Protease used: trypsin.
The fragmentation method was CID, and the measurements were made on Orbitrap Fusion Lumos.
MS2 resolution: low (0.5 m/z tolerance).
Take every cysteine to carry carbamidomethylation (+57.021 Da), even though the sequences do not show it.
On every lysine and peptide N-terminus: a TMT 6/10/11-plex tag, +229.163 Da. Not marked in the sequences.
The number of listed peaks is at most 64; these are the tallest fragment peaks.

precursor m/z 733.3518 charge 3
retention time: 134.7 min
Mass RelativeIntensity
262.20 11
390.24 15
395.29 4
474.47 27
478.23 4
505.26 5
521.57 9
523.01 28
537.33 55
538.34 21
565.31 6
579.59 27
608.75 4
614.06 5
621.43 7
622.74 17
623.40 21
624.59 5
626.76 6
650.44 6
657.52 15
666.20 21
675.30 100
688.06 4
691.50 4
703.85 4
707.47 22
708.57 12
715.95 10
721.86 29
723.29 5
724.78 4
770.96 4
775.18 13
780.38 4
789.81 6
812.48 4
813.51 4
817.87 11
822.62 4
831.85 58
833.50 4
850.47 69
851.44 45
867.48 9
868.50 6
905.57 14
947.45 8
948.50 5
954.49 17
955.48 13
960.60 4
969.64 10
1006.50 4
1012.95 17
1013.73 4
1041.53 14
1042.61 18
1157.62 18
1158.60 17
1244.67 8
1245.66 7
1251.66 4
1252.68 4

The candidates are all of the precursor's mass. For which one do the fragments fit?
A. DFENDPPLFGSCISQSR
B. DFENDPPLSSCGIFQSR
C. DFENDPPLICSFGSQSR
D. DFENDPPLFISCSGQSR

It is B, DFENDPPLSSCGIFQSR. A count of matched b and y ions gives 12 for A, 19 for B, 12 for C and 12 for D.

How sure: 99%
Labelled peaks: y2 = 262.20 | y3 = 390.24 | y4 = 537.33 | y5 = 650.44 | y6 = 707.47 | y7 = 867.48 | y8 = 954.49 | y8++ = 478.23 | y9 = 1041.53 | y9++ = 521.57 | y11 = 1251.66 | y12++ = 675.30 | b3 = 621.43 | b5 = 850.47 | b6 = 947.45 | b7++ = 523.01 | b8 = 1157.62 | b8++ = 579.59 | b9 = 1244.67 | b9++ = 622.74 | b12++ = 775.18 | b13++ = 831.85 | b16++ = 1012.95 | y14-H2O++ = 780.38 | b10-H2O++ = 657.52 | y4 isotope = 538.34 | y6 isotope = 708.57 | b5 isotope = 851.44 | y7 isotope = 868.50 | b6 isotope = 948.50 | y8 isotope = 955.48 | b9 isotope = 1245.66 | y11 isotope = 1252.68